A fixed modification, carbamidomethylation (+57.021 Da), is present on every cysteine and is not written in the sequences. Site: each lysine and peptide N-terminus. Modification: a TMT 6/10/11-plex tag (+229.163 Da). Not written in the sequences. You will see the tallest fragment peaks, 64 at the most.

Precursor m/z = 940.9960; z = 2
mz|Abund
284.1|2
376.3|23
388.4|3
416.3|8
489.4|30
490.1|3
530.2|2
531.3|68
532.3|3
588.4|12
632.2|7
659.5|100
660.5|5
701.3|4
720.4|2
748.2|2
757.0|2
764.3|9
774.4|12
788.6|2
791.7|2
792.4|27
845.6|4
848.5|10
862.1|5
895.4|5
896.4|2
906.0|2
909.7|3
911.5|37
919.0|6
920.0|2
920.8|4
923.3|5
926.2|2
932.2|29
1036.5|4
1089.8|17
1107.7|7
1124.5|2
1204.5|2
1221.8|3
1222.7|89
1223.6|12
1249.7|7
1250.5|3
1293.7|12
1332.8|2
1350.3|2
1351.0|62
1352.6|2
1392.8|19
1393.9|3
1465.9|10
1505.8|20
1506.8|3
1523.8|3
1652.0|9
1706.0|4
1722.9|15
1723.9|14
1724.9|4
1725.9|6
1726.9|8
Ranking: {"GEDTCFPADAVLK": 0.99}
Mods: only the fixed ones
Monoisotopic mass: 1879.9755 Da
Mass error: +1.0 ppm
Explained intensity: 82%
Source protein: Long chain acyl-CoA synthetase 7 (PAPYR_4319, A0ABQ8UPX8)
Organism: Paratrimastix pyriformis
Order not shown by the fragments: G1-E2, F6-P7
Ion assignments: y1 at 376.3; a2 at 388.4; b2 at 416.3; y2 at 489.4; b3 at 531.3; b3 M+1 at 532.3; y3 at 588.4; b4 at 632.2; y4 at 659.5; y4 M+1 at 660.5; a5 at 764.3; b5-H2O or y5 at 774.4; b5 at 792.4; y6 at 845.6; a6 at 911.5; parent-H2O^2+ at 932.2; b7 at 1036.5; y8 at 1089.8; b8 at 1107.7; b9-H2O at 1204.5; b9 at 1222.7; b9 M+1 at 1223.6; y9 at 1249.7; y9 M+1 at 1250.5; b10 at 1293.7; y10-H2O at 1332.8; y10 at 1351.0; b11 at 1392.8; b11 M+1 at 1393.9; y11 at 1465.9; b12 at 1505.8; b12 M+1 at 1506.8

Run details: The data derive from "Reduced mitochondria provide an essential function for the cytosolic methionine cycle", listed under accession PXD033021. Sample species: Paratrimastix pyriformis. Proteins were proteolysed with trypsin. Instrument: Orbitrap Fusion (fragmentation by CID). The fragment scans are low resolution (about ±0.5 m/z).